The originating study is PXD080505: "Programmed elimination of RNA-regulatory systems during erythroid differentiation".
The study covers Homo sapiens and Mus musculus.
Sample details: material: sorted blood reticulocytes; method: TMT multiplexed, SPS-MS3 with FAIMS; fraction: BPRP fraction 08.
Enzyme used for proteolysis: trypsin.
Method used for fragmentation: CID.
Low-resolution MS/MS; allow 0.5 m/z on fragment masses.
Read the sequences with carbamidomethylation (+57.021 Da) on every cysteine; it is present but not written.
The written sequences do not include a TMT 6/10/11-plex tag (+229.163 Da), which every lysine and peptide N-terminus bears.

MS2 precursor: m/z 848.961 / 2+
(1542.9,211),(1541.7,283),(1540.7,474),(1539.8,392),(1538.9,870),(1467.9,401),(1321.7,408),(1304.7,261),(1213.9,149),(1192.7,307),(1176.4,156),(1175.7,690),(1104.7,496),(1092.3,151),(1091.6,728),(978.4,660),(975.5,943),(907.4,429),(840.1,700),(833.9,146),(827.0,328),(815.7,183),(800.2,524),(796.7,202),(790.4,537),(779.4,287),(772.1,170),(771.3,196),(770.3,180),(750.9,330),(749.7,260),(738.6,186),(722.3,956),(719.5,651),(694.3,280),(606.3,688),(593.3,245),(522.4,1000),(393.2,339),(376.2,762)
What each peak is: y1 (376.2), y3 (606.3), y4 (719.5), y5 (790.4), y7 (975.5), y8 (1104.7), y9 (1175.7), y10 (1304.7), b1 (393.2), b2 (522.4), b3 (593.3), b4 (722.3), b5 (779.4), b6 (907.4), b7 (978.4), b8 (1091.6), b9 (1192.7), b10 (1321.7), a4 (694.3), precursor-18(2+) (840.1)
Putative peptide: YEAEGQALTEK
Posterior probability: 99%
Modified residues: only the fixed ones | Intensity explained: 66% | Backbone bonds with an ion: 10 of 10